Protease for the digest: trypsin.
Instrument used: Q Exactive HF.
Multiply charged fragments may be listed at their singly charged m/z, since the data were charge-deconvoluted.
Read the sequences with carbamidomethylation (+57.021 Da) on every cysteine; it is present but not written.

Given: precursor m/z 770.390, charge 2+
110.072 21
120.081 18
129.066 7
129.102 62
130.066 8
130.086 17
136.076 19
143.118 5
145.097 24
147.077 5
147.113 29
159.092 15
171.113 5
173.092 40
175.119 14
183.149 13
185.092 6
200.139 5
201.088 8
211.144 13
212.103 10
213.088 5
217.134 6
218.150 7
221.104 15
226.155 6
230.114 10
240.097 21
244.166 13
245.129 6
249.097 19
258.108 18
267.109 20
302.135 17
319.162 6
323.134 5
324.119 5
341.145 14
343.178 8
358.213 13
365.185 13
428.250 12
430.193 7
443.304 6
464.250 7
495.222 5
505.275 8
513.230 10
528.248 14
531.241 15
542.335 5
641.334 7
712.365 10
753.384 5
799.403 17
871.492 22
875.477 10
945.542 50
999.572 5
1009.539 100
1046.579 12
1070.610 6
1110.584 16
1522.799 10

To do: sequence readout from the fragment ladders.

Precursor neutral mass is 1538.765 Da (m/z 770.390, charge state 2+).

y series, C-terminal end first, starting from the mass of water plus a proton (19.018):
y1 147.113: +128.095 = K
y2 218.150: +71.037 = A
y3 365.185: +147.035 = M(+15.99)
y4 528.248: +163.063 = Y
y5 641.334: +113.086 = L/I
y6 712.365: +71.031 = A
y7 799.403: +87.038 = S
y9 1009.539: +210.136 = maybe L/I + P; order not shown
y10 1110.584: +101.045 = T
The whole peptide (MH+) lies 429.19 above the last y ion, matching a gap (residues unknown)

Beginning at a proton (1.007), read the b ions from the N-terminus:
b2 173.092: +172.085 = maybe A + T; order not shown
b3 302.135: +129.043 = E
b4 430.193: +128.058 = Q
b5 531.241: +101.048 = T

The steps fix [gap 172.085]EQT[gap 210.136]SALYM(ox)AK, where a mass stands for residues that they leave open. Leu and Ile weigh the same, so both are written L.

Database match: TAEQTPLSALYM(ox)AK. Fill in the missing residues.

TA accounts for the 172.085 gap (calc. 172.085).
PL accounts for the 210.136 gap (calc. 210.137).
The whole peptide comes to 1538.765 Da, against 1538.765 measured.

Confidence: 99%
Explained peaks:
  147.113 y1
  218.150 y2
  365.185 y3
  528.248 y4
  641.334 y5
  712.365 y6
  799.403 y7
  1009.539 y9
  505.275 y9++
  1110.584 y10
  173.092 b2
  302.135 b3
  430.193 b4
  531.241 b5
  129.102 y1-H2O
  130.086 y1-NH3
  200.139 y2-H2O
  464.250 y4-CH4SO
  945.542 y9-CH4SO
  513.230 b5-H2O
  145.097 a2
  136.076 imm Y